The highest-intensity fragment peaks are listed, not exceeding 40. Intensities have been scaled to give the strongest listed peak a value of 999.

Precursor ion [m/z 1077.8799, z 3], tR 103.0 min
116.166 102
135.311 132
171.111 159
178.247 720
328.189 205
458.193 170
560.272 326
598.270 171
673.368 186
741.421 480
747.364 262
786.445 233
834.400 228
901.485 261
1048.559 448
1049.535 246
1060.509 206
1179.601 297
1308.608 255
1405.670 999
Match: GLLTSGAQSLVSKPVSEGDPEMFDILQQER - 90%
Modified residues: none
Formula: C139H227N37O49S
Mass error: +1.5 ppm
Explained intensity: 52%
What each peak is:
116.166 102 ?
135.311 132 ?
171.111 159 b2
178.247 720 ?
328.189 205 ?
458.193 170 ?
560.272 326 y4
598.270 171 ?
673.368 186 y5
741.421 480 ?
747.364 262 ?
786.445 233 y6
834.400 228 ?
901.485 261 y7
1048.559 448 y8
1049.535 246 ?
1060.509 206 ?
1179.601 297 y9
1308.608 255 y10
1405.670 999 y11

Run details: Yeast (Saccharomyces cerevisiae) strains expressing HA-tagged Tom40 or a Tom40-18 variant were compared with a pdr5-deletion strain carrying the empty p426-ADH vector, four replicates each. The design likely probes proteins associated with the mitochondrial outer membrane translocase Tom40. The peptides come from proteins digested with trypsin. Acquired with HCD fragmentation.